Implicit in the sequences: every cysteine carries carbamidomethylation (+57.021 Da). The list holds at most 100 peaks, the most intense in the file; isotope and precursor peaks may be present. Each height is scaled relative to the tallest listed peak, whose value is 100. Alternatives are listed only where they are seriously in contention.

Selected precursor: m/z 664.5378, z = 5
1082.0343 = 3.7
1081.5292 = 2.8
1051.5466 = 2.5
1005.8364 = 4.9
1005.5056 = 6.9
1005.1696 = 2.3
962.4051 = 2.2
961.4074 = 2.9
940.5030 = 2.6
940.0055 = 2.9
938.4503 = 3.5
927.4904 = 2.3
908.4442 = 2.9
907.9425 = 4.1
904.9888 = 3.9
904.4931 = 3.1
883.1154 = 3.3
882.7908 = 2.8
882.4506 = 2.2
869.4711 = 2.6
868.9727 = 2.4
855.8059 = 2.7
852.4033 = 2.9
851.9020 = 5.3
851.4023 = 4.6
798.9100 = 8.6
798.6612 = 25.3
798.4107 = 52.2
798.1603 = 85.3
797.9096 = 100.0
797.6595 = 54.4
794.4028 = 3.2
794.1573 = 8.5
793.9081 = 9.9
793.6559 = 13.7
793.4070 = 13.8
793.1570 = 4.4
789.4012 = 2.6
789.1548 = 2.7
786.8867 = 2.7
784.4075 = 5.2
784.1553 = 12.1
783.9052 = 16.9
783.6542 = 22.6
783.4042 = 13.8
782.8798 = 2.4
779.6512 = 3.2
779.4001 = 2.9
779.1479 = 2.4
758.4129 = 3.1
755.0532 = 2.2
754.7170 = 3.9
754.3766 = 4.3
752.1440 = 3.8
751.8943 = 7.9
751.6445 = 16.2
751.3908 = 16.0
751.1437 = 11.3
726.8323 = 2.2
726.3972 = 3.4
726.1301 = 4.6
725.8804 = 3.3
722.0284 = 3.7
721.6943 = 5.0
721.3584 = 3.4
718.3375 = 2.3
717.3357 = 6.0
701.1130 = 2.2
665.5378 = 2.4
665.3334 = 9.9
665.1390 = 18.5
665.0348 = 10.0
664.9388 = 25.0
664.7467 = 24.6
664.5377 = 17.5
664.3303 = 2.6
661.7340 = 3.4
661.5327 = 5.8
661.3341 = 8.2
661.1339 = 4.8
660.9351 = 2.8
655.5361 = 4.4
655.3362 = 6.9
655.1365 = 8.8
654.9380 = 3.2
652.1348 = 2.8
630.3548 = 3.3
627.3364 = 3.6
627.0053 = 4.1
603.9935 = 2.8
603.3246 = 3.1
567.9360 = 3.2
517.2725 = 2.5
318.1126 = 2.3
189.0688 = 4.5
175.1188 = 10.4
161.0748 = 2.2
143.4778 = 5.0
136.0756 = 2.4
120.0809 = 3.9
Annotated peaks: 664.5377 = precursor^5; 175.1188 = y1+; 661.3341 = precursor-NH3^5 isotope; 661.5327 = precursor-NH3^5 2nd isotope; 851.9020 = y14++ isotope; 721.6943 = y18+++ isotope; 661.1339 = precursor-NH3^5; 851.4023 = y14++; 189.0688 = b2+; 754.3766 = y19+++; 907.9425 = y15++; 754.7170 = y19+++ isotope; 120.0809 = Imm-F; 1082.0343 = y18++ isotope; 722.0284 = y18+++ 2nd isotope; 721.3584 = y18+++; 661.7340 = precursor-NH3^5 3rd isotope; 630.3548 = y5+; 567.9360 = y14+++; 758.4129 = y6+; 852.4033 = y14++ 2nd isotope; 908.4442 = y15++ isotope; 660.9351 = precursor-H2O^5; 882.7908 = y23+++ isotope; 1081.5292 = y18++; 517.2725 = y4+; 782.8798 = y13++; 318.1126 = b3+; 161.0748 = a2+; 755.0532 = y19+++ 2nd isotope; 882.4506 = y23+++
First choice: MGETVRPSSIVSFLLHIANENNLQIVQDR with a calcium ion in place of two protons (+37.947 Da); the site is not settled [low]
Measured neutral mass: 3317.653 Da

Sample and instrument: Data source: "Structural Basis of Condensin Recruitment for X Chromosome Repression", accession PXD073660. organism=Caenorhabditis elegans. Peptides were produced with trypsin as the protease. Recorded on Orbitrap Ascend.